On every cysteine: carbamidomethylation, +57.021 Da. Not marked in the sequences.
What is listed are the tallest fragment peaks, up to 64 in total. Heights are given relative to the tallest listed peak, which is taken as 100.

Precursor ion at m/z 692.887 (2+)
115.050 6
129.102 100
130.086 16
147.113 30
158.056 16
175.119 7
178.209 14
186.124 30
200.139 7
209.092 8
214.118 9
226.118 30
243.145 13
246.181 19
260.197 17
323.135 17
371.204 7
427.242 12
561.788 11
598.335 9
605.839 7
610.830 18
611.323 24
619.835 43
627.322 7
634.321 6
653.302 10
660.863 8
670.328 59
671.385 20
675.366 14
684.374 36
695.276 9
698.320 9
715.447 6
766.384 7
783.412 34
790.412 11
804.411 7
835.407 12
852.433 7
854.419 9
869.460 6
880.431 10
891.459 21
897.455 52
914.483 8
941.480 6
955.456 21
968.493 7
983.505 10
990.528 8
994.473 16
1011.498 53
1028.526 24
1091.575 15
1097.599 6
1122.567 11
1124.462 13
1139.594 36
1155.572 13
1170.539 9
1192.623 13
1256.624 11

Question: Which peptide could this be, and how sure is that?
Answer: (+42.01)-N(+0.98)IRQDLNNKVK
Estimated probability: 0.90

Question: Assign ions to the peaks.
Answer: y1-H2O+ 129.102 | b5+ 670.328 | b8+ 1011.498 | b7+ 897.455 | b10++ 619.835 | b9+ 1139.594 | parent-NH3++ 684.374 | b6+ 783.412 | y1+ 147.113 | b10-NH3++ 611.323 | y2+ 246.181 | b10-H2O++ 610.830 | y1-NH3+ 130.086 | b8-NH3+ 994.473 | a2+ 243.145 | b3+ 427.242 | b9-NH3++ 561.788 | b9-NH3+ 1122.567 | b7-NH3+ 880.431 | a8+ 983.505 | b5-NH3+ 653.302 | y10-NH3++ 605.839 | b6-NH3+ 766.384 | y6+ 715.447 | y9-NH3+ 1097.599 | a7+ 869.460

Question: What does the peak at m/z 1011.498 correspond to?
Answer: For m/z 1011.498, the assignment is b8+: the first 8 residues (NIRQDLNN), charge 1+.